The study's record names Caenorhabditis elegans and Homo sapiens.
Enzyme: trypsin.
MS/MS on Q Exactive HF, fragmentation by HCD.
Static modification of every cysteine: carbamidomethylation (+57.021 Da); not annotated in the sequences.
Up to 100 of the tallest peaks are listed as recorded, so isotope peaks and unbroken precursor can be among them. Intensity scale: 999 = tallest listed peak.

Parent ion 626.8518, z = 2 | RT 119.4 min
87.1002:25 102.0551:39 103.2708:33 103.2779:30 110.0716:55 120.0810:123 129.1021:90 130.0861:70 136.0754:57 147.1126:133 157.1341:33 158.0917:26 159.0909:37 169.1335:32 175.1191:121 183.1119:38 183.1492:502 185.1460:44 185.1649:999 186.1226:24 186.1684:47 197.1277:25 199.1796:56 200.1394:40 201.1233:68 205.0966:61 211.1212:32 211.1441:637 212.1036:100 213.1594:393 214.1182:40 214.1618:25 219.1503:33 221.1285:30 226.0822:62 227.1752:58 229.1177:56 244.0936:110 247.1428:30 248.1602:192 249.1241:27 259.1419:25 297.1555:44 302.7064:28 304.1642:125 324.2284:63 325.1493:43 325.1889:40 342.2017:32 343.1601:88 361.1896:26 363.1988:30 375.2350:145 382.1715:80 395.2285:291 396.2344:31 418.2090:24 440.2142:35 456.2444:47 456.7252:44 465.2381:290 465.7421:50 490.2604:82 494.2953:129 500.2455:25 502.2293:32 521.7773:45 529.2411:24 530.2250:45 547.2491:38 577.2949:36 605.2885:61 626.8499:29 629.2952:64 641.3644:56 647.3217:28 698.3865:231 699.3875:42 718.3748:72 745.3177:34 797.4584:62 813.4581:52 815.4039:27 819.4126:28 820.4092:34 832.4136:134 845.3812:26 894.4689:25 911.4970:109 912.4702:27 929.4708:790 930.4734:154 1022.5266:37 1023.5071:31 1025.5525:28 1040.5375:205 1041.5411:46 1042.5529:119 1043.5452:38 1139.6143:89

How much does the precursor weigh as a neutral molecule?
From (m/z − 1.00728) × 2 we get 1251.689 Da.

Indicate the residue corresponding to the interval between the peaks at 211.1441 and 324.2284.
The difference is 113.0843, which corresponds to leucine or isoleucine (L/I), residue mass 113.0841.

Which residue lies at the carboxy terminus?
R, that is, arginine.

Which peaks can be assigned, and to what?
mz,ion
158.0917,y1-NH3
175.1191,y1
183.1492,a2
211.1441,b2
324.2284,b3
325.1889,int LPN
343.1601,int NLD
375.2350,y3
440.2142,int PNLD
456.7252,y8-NH3++
465.2381,y8++
465.7421,y8++ 13C
490.2604,y4
521.7773,y9++
605.2885,y5
626.8499,precursor++
718.3748,y6
832.4136,y7
929.4708,y8
930.4734,y8 13C
1042.5529,y9
1139.6143,y10

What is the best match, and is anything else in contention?
LPLPNLDDTVR, near certain

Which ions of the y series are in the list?
y1, y3, y4, y5, y6, y7, y8, y9 and y10.

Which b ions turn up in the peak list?
b2 and b3.

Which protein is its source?
carnitine O-palmitoyltransferase (cpt-1, Q9U2F2, Caenorhabditis elegans), residues 175 to 185.